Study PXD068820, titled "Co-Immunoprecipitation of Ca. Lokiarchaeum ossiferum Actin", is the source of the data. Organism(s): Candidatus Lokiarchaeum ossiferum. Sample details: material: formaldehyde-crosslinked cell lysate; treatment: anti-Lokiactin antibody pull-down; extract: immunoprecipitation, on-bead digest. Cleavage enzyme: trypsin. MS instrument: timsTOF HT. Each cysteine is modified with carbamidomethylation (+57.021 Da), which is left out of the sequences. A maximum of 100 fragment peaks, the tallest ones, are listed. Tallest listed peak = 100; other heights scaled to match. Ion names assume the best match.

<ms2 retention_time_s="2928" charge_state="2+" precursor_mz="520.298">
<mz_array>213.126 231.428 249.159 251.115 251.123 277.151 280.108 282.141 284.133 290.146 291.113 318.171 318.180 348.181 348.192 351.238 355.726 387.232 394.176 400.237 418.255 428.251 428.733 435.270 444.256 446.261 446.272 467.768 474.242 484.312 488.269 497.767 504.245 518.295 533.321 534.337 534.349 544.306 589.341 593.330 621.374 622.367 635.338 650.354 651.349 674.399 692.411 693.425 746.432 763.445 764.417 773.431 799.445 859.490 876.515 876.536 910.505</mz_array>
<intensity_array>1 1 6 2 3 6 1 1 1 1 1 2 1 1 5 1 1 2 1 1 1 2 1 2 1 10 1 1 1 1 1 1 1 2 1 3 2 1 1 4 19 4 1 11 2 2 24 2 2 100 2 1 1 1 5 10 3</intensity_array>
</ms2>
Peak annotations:
435.270  y3
534.337  y4
621.374  y5
692.411  y6
763.445  y7
876.536  y8
277.151  b2
348.192  b3
674.399  y6-H2O
746.432  y7-NH3
859.490  y8-NH3
249.159  a2
Peptide candidates: {"YLAASVLFR": "99%"}
Mods: none; Elemental formula: C50H78N12O12; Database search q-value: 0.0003; Source protein: Tubulin-like protein CetZ (NEF87_000710, A0ABY6HLN7); Neutral mass: 1038.581 Da; Stretches of unproven order: L7-R9